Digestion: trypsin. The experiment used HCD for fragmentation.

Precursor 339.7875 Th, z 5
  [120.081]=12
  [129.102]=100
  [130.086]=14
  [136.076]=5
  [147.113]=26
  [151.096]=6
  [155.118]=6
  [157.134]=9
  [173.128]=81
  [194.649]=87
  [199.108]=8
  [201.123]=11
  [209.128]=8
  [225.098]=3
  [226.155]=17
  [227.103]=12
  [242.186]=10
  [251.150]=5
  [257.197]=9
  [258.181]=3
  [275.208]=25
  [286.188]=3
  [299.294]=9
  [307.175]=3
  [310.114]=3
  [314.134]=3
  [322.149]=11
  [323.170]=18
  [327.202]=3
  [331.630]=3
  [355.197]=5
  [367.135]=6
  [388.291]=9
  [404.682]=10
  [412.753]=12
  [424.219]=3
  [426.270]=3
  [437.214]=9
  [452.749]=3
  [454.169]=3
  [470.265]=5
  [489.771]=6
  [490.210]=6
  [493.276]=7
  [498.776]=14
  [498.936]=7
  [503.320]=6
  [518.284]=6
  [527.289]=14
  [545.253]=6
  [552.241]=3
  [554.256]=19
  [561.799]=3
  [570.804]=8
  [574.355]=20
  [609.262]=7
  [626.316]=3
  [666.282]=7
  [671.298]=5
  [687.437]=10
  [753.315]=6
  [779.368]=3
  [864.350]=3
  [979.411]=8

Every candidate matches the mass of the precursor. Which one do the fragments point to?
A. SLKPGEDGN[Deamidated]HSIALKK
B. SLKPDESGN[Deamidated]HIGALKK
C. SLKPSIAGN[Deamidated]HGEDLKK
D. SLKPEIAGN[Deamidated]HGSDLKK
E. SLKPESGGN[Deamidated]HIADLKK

Final answer: E, SLKPESGGN[Deamidated]HIADLKK. For the b and y ions, the match counts are 7 for A, 7 for B, 8 for C, 9 for D and 15 for E.

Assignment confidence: 0.99
Ion assignments: 129.102 = y1-H2O, 130.086 = y1-NH3, 147.113 = y1, 173.128 = a2, 194.649 = y3++, 199.108 = int(PE-CO), 201.123 = b2, 226.155 = int(KP), 227.103 = int(PE), 242.186 = int(LK), 251.150 = int(HI), 257.197 = y2-H2O, 258.181 = y2-NH3, 275.208 = y2, 310.114 = int(GN[Deamidated]H), 314.134 = int(PES), 355.197 = int(KPE), 367.135 = int(GGN[Deamidated]H), 388.291 = y3, 412.753 = y7++, 426.270 = b4, 437.214 = int(N[Deamidated]HIA), 470.265 = y8++, 489.771 = y9-H2O++, 498.776 = y9++, 498.936 = y14+++, 503.320 = y4, 518.284 = y10-H2O++, 527.289 = y10++, 561.799 = y11-H2O++, 570.804 = y11++, 574.355 = y5, 626.316 = y12-H2O++, 687.437 = y6